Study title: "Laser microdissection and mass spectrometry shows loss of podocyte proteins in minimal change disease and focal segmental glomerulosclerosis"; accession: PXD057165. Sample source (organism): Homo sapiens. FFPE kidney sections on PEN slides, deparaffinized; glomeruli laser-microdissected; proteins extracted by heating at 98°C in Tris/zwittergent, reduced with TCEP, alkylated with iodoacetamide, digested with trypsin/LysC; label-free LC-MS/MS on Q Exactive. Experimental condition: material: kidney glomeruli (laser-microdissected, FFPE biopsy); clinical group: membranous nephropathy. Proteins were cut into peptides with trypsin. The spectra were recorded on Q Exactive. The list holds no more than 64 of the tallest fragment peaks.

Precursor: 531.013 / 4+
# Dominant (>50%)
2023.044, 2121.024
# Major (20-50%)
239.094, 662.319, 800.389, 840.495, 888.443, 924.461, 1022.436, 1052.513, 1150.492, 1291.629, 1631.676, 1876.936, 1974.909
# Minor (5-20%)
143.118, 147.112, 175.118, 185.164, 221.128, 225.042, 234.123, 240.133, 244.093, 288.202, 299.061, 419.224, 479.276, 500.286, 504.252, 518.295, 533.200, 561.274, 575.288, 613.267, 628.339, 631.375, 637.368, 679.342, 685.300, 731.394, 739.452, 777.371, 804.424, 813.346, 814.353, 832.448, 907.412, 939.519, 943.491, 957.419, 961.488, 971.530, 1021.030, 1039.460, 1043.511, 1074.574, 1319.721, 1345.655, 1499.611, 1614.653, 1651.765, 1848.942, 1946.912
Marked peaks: -
Best hit: no confident match
Neutral mass: 2120.023 Da